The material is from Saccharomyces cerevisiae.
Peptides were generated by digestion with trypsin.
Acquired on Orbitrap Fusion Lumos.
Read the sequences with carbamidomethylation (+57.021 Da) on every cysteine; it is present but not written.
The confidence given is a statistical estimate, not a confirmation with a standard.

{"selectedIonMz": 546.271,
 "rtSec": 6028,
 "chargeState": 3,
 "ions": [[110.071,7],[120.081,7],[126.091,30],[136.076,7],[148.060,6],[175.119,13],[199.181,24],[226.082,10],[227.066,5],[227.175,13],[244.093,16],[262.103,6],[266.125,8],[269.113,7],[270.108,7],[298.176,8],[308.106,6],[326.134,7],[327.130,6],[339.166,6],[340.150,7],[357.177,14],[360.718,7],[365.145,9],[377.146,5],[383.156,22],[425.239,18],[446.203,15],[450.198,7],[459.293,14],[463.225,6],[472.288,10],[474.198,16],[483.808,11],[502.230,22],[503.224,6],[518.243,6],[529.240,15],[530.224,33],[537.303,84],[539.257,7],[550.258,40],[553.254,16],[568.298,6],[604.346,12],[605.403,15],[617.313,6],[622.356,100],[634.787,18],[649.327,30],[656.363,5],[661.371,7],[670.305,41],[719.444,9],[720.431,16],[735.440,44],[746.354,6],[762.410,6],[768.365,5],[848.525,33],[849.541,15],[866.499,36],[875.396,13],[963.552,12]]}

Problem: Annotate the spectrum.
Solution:
120.081  immonium F
175.119  y1
308.106  b2
446.203  y4-NH3
463.225  y4
518.243  b4
550.258  y5
617.313  b5
649.327  y6
746.354  b6
762.410  y7
875.396  b7

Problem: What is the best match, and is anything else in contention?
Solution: FCPIVEEIVSNSSR
How sure: 99%

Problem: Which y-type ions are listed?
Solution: y1, y4, y5, y6 and y7.

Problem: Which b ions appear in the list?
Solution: b2, b4, b5, b6 and b7.

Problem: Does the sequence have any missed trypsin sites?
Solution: It has none.